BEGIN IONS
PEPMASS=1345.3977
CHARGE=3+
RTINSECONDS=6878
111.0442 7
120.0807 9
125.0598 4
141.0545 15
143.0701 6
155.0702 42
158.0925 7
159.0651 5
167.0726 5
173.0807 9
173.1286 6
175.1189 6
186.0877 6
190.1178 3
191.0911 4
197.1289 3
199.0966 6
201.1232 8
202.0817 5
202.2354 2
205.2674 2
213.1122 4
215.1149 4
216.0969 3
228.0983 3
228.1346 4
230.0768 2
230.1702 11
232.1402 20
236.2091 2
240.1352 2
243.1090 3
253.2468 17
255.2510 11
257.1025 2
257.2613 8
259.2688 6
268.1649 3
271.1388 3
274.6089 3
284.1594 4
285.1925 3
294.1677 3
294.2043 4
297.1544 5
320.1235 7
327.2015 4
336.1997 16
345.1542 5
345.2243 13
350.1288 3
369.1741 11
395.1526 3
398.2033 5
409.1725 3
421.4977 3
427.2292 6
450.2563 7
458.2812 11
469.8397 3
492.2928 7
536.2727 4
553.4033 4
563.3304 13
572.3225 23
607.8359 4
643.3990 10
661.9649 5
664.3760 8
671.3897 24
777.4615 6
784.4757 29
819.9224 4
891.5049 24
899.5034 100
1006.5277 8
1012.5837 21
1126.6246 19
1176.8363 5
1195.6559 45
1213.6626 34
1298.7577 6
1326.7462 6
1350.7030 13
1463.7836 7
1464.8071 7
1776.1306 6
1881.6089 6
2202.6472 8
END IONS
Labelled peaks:
ion	m/z
Imm-F	120.0807
y1-NH3	158.0925
SL-CO internal	173.1286
y1	175.1189
GQ internal	186.0877
SL internal	201.1232
NS internal	202.0817
y2-NH3	215.1149
IN internal	228.1346
DN internal	230.0768
tag ion	230.1702
y2	232.1402
GQG internal	243.1090
GFD internal	320.1235
NVL internal	327.2015
b3^2+	336.1997
y3	345.2243
b5^2+	450.2563
b1	458.2812
y4	492.2928
y5	563.3304
b2	572.3225
a3	643.3990
y6	664.3760
b3	671.3897
y7	777.4615
b4	784.4757
y8	891.5049
b5	899.5034
y9	1006.5277
b6	1012.5837
b7	1126.6246
b8-H2O	1195.6559
b8	1213.6626
a9	1298.7577
b9	1326.7462
y13	1350.7030
y14	1463.7836
Possible identities:
  (tmt)-K(succ)NVLDINSLTTVGGVIGQGFDILGSTVDNLTAFLGR (probable, 90%)
Formula: C176[13C]4H294N45[15N]O58 | Calculated monoisotopic mass: 4033.1575 Da | Mass error: +3.4 ppm | Intensity explained: 65% | Residues the ladder does not order: T10-I22, G24-V27

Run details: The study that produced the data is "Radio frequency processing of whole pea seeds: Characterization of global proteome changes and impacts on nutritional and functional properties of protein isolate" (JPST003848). Sampled organism(s): Lathyrus oleraceus subsp. oleraceus. The sample: material: seed protein isolate. The digest was prepared with trypsin. The peptides were measured on Q Exactive.